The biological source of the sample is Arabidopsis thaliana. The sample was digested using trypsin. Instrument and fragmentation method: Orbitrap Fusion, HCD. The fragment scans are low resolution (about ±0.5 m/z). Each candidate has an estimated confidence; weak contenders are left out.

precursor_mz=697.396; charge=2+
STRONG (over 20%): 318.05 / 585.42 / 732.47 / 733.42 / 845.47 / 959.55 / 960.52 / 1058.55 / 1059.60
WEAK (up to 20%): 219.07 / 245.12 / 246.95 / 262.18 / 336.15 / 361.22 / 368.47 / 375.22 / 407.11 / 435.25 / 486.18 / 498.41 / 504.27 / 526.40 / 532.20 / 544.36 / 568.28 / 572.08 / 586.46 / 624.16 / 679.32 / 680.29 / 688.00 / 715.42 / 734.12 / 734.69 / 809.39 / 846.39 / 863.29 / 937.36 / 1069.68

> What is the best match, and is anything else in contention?
TSFVNLFPLLSR (secure)

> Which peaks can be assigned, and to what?
245.12 is y2-NH3, 262.18 is y2, 318.05 is b3-H2O, 336.15 is b3, 375.22 is y3, 435.25 is b4, 532.20 is b5-NH3, 568.28 is y5-NH3, 585.42 is y5, 586.46 is y5 iso1, 715.42 is y6-NH3, 732.47 is y6, 733.42 is y6 iso1, 809.39 is b7, 845.47 is y7, 846.39 is y7 iso1, 959.55 is y8, 960.52 is y8 iso1, 1058.55 is y9

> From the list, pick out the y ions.
y2, y3, y5, y6, y7, y8 and y9.